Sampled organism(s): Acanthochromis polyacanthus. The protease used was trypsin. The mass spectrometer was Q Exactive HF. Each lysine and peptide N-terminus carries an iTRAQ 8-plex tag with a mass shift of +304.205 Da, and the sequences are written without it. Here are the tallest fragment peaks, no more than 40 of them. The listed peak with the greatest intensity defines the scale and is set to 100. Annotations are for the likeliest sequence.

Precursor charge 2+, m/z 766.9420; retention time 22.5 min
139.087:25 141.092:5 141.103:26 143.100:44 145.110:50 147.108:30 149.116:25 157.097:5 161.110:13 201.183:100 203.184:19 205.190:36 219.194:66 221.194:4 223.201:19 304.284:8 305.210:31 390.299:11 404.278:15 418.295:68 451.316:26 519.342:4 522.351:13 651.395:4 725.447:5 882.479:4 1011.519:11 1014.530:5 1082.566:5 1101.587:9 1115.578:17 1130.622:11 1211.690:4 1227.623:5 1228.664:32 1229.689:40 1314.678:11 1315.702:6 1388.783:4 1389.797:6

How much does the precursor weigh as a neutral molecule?
It is 1531.869 Da, since (m/z − 1.00728) × 2 gives that value.

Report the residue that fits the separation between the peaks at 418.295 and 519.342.
Spacing 101.047 -> threonine (T), residue mass 101.048.

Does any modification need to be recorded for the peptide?
Modifications to report: none.

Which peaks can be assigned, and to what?
451.32 -> y1, 522.35 -> y2, 651.40 -> y3, 1014.53 -> y6, 1115.58 -> y7, 418.30 -> b1, 519.34 -> b2, 882.48 -> b5, 1011.52 -> b6, 1082.57 -> b7, 390.30 -> a1, 305.21 -> cleaved tag

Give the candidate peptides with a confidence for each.
ITSFEEAK
How sure: 0.99